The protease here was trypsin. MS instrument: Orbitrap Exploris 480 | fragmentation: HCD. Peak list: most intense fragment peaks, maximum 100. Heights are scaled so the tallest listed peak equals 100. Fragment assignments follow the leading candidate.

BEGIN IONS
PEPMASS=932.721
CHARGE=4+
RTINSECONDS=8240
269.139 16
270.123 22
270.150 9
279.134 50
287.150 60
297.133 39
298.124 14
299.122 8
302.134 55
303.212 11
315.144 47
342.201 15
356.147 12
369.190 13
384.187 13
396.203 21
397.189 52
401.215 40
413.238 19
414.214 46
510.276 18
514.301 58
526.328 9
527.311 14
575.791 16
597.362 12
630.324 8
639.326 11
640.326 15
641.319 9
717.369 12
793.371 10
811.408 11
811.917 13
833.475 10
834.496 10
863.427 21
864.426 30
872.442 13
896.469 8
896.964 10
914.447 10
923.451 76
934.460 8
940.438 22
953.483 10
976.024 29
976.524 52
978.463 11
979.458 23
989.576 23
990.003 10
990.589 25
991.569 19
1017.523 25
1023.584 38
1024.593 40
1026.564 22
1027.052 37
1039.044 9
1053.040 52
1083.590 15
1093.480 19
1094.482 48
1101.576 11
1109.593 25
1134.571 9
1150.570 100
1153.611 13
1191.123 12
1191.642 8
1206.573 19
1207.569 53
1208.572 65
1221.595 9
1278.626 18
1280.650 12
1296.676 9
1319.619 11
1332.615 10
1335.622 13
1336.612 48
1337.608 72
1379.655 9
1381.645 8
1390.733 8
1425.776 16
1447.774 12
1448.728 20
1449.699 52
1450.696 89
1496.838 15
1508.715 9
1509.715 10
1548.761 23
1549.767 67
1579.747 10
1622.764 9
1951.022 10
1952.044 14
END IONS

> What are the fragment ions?
  279.134 y2
  342.201 b3
  397.189 y6^2
  413.238 b4
  526.328 b5
  575.791 y9^2
  597.362 b6
  793.371 y6
  811.408 b15^2
  811.917 b15^2 13C
  896.469 b17^2
  896.964 b17^2 13C
  940.438 y7
  953.483 b18^2
  1017.523 b20^2
  1053.040 b21^2
  1109.593 b22^2
  1150.570 y9
  1221.595 y10
  1278.626 y11
  1280.650 b12
  1379.655 y12
  1508.715 y28-H2O^2

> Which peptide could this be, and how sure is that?
VLEAIAPEKDVDGFHVANAGALMTGAPLFRPC(cam)TPY, probability 99%

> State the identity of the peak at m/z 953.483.
m/z 953.483 is due to b18^2, that is, the first 18 residues (VLEAIAPEKDVDGFHVAN), charge 2+.

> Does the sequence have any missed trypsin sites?
Cleavage did not occur after K9; the total is 1.

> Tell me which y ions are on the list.
y2, y6, y7, y9, y10, y11 and y12.